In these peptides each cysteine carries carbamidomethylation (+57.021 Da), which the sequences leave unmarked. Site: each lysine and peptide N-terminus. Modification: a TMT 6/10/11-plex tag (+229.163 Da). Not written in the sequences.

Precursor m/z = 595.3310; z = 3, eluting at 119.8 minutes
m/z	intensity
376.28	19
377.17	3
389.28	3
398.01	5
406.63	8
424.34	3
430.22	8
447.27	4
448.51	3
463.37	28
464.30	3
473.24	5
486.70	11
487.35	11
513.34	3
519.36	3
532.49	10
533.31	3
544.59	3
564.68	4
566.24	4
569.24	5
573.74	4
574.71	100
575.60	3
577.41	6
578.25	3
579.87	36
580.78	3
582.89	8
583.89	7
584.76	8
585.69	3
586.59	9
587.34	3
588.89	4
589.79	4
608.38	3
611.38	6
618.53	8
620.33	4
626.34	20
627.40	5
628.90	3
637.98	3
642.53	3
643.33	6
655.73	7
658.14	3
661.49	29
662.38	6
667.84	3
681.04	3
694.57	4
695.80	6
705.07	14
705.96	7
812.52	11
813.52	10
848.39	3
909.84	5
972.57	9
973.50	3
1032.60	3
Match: HTLDYIWYSK (confidence 99%)
Modifications: only the fixed ones | Monoisotopic mass: 1782.9711 Da | Share of listed intensity explained: 38% | Measured neutral mass: 1782.971 Da
Fragment matches: {"376.28": "y1", "463.37": "y2", "626.34": "y3", "812.52": "y4", "430.22": "b5++", "972.57": "b6", "486.70": "b6++", "579.87": "b7++", "661.49": "b8++", "705.07": "b9++", "608.38": "y3-H2O", "377.17": "y1 iso1", "464.30": "y2 iso1", "627.40": "y3 iso1", "973.50": "b6 iso1"}

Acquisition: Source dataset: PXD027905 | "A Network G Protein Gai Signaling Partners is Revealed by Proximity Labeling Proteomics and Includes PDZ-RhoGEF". Derived from Homo sapiens. The peptides result from digestion with trypsin. Mass spectrometer: Orbitrap Fusion. Fragmentation method: CID. Low-resolution MS/MS; allow 0.5 m/z on fragment masses.